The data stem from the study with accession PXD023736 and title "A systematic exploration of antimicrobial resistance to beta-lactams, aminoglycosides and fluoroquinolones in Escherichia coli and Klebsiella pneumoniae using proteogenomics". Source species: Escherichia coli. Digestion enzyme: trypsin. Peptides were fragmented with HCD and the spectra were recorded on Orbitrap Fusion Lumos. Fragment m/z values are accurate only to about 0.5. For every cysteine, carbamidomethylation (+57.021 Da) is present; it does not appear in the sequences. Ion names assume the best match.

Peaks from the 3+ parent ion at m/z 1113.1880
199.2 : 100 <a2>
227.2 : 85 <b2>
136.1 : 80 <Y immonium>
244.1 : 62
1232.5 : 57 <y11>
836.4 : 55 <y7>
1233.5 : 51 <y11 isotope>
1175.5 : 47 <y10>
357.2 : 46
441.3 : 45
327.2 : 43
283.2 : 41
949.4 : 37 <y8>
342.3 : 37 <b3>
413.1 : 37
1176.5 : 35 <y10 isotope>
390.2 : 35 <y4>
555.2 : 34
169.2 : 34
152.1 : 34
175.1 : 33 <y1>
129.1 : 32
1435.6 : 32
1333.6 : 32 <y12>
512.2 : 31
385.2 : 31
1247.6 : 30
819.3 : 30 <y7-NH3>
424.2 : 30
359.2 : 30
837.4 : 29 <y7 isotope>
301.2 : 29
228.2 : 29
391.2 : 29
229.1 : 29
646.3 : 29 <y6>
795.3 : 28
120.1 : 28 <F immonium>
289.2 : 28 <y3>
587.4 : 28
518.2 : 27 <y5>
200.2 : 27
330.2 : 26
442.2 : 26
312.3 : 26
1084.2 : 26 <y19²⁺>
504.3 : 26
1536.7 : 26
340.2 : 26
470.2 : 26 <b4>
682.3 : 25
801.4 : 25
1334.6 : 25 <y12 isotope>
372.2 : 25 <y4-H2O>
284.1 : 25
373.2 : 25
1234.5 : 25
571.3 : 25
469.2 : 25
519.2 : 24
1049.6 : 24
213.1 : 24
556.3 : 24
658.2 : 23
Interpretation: LLDQFNNPDNPYAHYTTTGPEIW[+3.9949]QQTGGR
Estimated probability: 90%
Modified residues: oxidation to kynurenine on W23 | Formula: C147H213N41O49 | Error: -0.4 ppm | Intensity explained: 44% | Protein match: Cysteine synthase B (cysM, P16703) | Organism: Escherichia coli | Measured neutral mass: 3336.542 Da